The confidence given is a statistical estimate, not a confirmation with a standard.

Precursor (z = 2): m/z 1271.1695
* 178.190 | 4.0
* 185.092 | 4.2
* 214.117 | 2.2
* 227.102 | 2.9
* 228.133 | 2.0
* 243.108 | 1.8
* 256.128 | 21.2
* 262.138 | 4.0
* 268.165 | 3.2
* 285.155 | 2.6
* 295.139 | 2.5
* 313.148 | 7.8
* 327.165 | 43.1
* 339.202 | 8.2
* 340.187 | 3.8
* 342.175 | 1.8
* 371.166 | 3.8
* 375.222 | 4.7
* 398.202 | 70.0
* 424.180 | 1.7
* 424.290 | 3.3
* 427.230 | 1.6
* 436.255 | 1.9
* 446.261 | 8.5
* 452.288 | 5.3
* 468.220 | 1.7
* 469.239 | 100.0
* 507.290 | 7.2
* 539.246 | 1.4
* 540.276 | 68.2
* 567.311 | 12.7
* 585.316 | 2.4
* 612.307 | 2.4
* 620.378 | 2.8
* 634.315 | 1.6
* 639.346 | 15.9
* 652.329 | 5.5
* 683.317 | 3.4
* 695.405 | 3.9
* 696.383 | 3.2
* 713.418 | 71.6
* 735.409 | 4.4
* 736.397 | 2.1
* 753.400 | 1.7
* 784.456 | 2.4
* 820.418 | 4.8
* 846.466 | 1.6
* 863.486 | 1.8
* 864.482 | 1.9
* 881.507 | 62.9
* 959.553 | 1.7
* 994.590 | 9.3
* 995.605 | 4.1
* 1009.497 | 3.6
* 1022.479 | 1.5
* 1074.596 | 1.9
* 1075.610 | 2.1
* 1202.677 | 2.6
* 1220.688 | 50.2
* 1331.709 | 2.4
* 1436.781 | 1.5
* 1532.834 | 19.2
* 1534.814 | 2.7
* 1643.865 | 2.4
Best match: [Acetyl]-AAAAAAAVGGQQPSQPELPAPGLALDK, secure, 99%
Modifications: acetylation on the N-terminus
Formula: C111H181N31O37
Theoretical neutral mass: 2540.3235 Da
Explained intensity: 92%
Neutral mass: 2540.324 Da
Fragment annotation:
185.09  b(2)
214.12  internal-AAA
227.10  internal-PE
228.13  a(3)
243.11  internal-GGQ
256.13  b(3)
262.14  y(2)
268.17  internal-PGL
285.16  internal-AAAA
295.14  internal-QPS-H2O
313.15  internal-QPS
327.17  b(4)
339.20  internal-APGL
340.19  internal-PEL
342.18  internal-VGGQ
371.17  internal-GGQQ
375.22  y(3)
398.20  b(5)
436.26  internal-PAPGL
446.26  y(4)
452.29  internal-PGLAL
469.24  b(6)
507.29  internal-PAPGLA
539.25  internal-PSQPE
540.28  b(7)
567.31  internal-PGLALD
639.35  b(8)
652.33  internal-PSQPEL
695.41  y(7)-H2O
713.42  y(7)
784.46  y(8)
864.48  y(9)-NH3
881.51  y(9)
994.59  y(10)
1009.50  b(12)
1202.68  y(12)-H2O
1220.69  y(12)
1331.71  y(13)-NH3
1532.83  y(15)
1643.87  y(16)-NH3

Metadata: Recorded for this sample: material: cells. Peptides were produced with trypsin as the protease. Instrument for these spectra: Orbitrap Fusion Lumos.